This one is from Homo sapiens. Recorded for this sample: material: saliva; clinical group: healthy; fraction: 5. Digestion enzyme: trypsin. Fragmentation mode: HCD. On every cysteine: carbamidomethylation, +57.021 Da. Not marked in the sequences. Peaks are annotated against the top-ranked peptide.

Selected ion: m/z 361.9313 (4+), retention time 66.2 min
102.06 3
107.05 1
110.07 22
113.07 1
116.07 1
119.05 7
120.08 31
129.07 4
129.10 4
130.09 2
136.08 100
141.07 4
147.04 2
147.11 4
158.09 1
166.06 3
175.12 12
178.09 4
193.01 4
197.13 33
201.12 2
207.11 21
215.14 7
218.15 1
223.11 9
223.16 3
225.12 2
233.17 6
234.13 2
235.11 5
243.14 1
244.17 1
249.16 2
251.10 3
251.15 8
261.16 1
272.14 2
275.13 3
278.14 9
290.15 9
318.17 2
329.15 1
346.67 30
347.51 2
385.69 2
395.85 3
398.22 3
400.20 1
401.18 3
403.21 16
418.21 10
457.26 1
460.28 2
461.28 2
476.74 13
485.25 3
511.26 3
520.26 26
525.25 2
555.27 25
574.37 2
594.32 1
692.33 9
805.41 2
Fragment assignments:
175.12 y1 +R
290.15 y2 +N(+0.98)
418.21 y3 +Q
555.27 y4 +H
278.14 y4^2
692.33 y5 +H
346.67 y5^2
805.41 y6 +L
403.21 y6^2
476.74 y7^2 +F
318.17 y7^3
520.26 y8^2 +S
243.14 b2 +EL
158.09 y1-NH3
272.14 y2-H2O
400.20 y3-H2O
401.18 y3-NH3
511.26 y8-H2O^2
225.12 b2-H2O
102.06 a1
215.14 a2
207.11 internal SF-CO
223.11 internal YS-CO
223.16 internal LH-CO
233.17 internal FL-CO
235.11 internal SF
251.10 internal YS
251.15 internal LH
261.16 internal FL
275.13 internal HH
398.22 internal FLH
485.25 internal SFLH
110.07 imm. H
120.08 imm. F
136.08 imm. Y
Peptide matches:
- ELYSFLHHQN(+0.98)R: 95%
Modified residues: deamidation on N10
Formula: C65H93N19O19
Calculated monoisotopic mass: 1443.6895 Da
Intensity explained: 80%
Backbone bonds with an ion: 9 of 10
Source protein: Uridylate-specific endoribonuclease (ENDOU, P21128)
Taxon: Homo sapiens
Precursor neutral mass: 1443.696 Da